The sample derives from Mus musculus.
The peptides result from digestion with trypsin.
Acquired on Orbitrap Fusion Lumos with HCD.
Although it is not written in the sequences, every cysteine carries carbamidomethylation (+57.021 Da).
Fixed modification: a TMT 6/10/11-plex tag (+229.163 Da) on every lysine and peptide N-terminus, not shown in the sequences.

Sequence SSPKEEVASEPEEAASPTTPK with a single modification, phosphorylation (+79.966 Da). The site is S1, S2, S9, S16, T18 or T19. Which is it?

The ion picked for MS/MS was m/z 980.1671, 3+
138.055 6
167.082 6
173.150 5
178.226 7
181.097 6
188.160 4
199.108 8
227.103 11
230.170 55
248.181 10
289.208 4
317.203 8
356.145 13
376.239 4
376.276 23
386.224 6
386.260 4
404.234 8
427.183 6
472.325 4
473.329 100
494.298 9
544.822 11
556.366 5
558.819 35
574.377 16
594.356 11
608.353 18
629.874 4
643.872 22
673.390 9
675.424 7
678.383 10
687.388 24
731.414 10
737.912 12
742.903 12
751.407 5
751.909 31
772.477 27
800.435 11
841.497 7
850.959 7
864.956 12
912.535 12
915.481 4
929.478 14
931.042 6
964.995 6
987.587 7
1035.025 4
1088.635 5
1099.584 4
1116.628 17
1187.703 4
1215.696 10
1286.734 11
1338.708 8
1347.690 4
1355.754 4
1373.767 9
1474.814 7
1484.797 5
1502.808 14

Judged by y4 at 675.424 and y5 at 772.477, the fit is to S16 and not to T18. Agreement with y3 at 574.377, y4 at 675.424 and y5 at 772.477 is found for S16 but not for T19. The assignment to S16 agrees with b9^2 at 687.388, b10^2 at 751.909 and b10 at 1502.808, while the assignment to S9 does not. The site of modification is S16; the peptide is SSPKEEVASEPEEAAS[+79.9663]PTTPK.

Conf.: very strong
Assignments: {"y1": 376.276, "y2": 473.329, "y3": 574.377, "y4": 675.424, "y5": 772.477, "b1": 317.203, "b2": 404.234, "b5": 987.587, "b5^2": 494.298, "b6": 1116.628, "b6^2": 558.819, "b7": 1215.696, "b7^2": 608.353, "b8": 1286.734, "b8^2": 643.872, "b9": 1373.767, "b9^2": 687.388, "b10": 1502.808, "b10^2": 751.909, "b11^2": 800.435, "b12^2": 864.956, "b13^2": 929.478, "b14^2": 964.995, "y3-H2O": 556.366, "y6-H3PO4": 841.497, "y7-H3PO4": 912.535, "y11-H3PO4": 1338.708, "b2-H2O": 386.224, "b9-H2O": 1355.754, "b9-H2O^2": 678.383, "b10-H2O": 1484.797, "b10-H2O^2": 742.903, "b16-H3PO4^2": 1035.025, "a1": 289.208, "a2": 376.239, "a6": 1088.635, "a7": 1187.703, "a10": 1474.814, "int. PT-H2O": 181.097, "int. PT": 199.108, "int. EP": 227.103, "int. EPE": 356.145, "int. PEEA": 427.183, "tag ion": 230.170}